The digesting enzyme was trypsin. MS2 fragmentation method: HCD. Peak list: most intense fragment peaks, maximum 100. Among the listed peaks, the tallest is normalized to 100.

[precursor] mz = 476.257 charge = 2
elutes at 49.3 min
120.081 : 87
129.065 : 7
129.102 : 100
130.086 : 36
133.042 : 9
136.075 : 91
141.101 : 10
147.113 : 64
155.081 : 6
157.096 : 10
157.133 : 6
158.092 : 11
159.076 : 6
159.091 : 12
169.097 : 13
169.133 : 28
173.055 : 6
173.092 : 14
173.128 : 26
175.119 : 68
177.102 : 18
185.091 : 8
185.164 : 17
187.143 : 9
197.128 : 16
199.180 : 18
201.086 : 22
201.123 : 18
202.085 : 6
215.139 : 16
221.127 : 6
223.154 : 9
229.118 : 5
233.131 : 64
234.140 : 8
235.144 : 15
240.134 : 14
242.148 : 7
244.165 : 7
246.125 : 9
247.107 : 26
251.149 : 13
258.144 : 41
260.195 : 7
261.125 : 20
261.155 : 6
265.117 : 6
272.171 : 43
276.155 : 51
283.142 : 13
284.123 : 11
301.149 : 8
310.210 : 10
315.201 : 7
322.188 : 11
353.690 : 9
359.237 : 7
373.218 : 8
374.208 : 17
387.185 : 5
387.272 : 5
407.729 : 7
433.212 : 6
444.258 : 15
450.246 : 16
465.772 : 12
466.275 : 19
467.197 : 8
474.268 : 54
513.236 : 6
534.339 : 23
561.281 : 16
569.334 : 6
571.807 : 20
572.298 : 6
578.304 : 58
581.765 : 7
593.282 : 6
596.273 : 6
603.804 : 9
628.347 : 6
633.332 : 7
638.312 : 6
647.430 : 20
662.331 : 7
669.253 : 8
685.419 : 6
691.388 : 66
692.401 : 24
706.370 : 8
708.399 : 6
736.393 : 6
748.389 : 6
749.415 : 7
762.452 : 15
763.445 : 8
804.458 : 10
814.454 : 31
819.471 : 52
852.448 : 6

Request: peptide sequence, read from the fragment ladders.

The precursor is at m/z 476.257, its charge is 2+, and its neutral mass is 950.499 Da.

In the y series, reading runs from the C-terminus and begins at water plus a proton (19.018):
y1 175.119: +156.101 = R
y2 322.188: +147.069 = F
y3 450.246: +128.058 = Q
y4 578.304: +128.058 = Q
y5 691.388: +113.084 = L/I
Final y -> MH+: 260.12 = possibly L/I + M(+15.99), or P + Y (order not shown)

b ladder (N-terminus first), start = proton (1.007):
b2 261.125: +260.118 = possibly L/I + M(+15.99), or P + Y (order not shown)
b3 374.208: +113.083 = L/I

That gives {260.118}LQQFR; these steps do not settle the rest. Read L as L or I.

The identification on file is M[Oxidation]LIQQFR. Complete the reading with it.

M[Oxidation]L accounts for the 260.118 gap (calc. 260.119).
The peptide's calculated mass is 950.501 Da.

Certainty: 99%
Labelled peaks: 120.081 -> imm(F), 158.092 -> y1-NH3, 175.119 -> y1, 197.128 -> b2-CH4SO, 233.131 -> a2, 261.125 -> b2, 310.210 -> b3-CH4SO, 322.188 -> y2, 374.208 -> b3, 444.258 -> precursor-CH4SO 2+, 450.246 -> y3, 561.281 -> y4-NH3, 578.304 -> y4, 691.388 -> y5